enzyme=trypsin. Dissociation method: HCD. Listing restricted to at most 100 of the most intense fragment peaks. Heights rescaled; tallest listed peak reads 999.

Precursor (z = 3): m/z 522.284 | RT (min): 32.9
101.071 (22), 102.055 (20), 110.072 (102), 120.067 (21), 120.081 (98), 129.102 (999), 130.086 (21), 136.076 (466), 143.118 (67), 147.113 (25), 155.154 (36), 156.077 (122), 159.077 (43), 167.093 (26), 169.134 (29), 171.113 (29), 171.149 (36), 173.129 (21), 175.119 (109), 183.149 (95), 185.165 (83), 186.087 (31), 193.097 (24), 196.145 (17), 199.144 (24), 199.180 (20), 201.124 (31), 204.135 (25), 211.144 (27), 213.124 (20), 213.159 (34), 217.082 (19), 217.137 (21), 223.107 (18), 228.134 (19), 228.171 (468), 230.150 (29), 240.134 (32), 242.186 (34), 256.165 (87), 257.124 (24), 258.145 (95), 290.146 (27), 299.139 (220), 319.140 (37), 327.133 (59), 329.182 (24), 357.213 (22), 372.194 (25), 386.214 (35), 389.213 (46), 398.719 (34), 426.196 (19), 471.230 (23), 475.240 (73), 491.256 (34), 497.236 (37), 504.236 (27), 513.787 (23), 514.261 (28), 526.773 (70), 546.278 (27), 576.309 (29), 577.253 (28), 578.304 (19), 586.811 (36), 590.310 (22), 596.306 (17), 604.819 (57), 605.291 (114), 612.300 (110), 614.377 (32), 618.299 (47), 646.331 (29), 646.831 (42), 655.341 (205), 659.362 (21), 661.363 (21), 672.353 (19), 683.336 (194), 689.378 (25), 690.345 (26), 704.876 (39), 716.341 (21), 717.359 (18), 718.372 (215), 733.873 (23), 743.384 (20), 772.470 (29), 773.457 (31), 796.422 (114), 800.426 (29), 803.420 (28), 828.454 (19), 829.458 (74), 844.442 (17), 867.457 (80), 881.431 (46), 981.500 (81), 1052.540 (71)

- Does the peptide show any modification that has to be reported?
  Yes, report carbamidomethylation on the N-terminus.

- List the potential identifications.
  [Carbamidomethyl]-VVTGVANALAHRYH, probable

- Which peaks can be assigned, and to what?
  156.08: y(1), 319.14: y(2), 475.24: y(3), 612.30: y(4), 683.34: y(5), 796.42: y(6), 398.72: y(6)^2, 867.46: y(7), 981.50: y(8), 491.26: y(8)^2, 1052.54: y(9), 526.77: y(9)^2, 576.31: y(10)^2, 604.82: y(11)^2, 655.34: y(12)^2, 704.88: y(13)^2, 256.17: b(2), 357.21: b(3), 596.31: y(11)-17^2, 646.33: y(12)-18^2, 646.83: y(12)-17^2, 129.10: a(1), 228.17: a(2), 143.12: int(VA-28), 159.08: int(TG), 171.11: int(VA), 173.13: int(VT-28), 186.09: int(AN), 201.12: int(VT), 228.13: int(GVA), 240.13: int(VTG-18), 257.12: int(ANA), 258.15: int(VTG), 329.18: int(TGVA), 110.07: immonium H, 136.08: immonium Y